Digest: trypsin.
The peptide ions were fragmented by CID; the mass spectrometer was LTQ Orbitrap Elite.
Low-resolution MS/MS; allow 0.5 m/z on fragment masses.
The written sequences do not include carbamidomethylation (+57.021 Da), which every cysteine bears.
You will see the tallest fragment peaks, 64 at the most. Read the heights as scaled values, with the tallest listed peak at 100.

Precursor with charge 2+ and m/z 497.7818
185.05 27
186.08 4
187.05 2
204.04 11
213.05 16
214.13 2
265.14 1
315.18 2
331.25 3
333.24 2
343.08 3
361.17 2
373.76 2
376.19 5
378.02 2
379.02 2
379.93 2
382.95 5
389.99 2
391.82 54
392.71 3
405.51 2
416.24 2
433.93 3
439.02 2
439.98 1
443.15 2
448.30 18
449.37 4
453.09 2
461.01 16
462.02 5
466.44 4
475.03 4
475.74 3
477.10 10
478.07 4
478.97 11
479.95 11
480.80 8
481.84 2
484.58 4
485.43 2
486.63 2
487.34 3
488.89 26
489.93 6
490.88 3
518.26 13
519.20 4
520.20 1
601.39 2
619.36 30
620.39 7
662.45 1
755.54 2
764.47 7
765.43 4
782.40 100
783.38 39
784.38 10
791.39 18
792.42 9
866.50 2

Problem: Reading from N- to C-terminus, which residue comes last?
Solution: K, lysine.

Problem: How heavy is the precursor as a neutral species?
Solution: 993.549 Da, the result of (m/z minus 1.00728) times 2.

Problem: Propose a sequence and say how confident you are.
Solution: VIYTGKEGK
P(correct): 99%
Other possibilities: none in contention

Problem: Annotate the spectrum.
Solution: 204.04 [y2], 461.01 [y4], 518.26 [y5], 619.36 [y6], 782.40 [y7], 391.82 [y7++], 448.30 [y8++], 213.05 [b2], 376.19 [b3], 477.10 [b4], 791.39 [b7], 315.18 [y3-H2O], 764.47 [y7-H2O], 185.05 [a2], 488.89 [prec-H2O++], 462.02 [y4 isotope], 519.20 [y5 isotope], 620.39 [y6 isotope], 783.38 [y7 isotope], 792.42 [b7 isotope]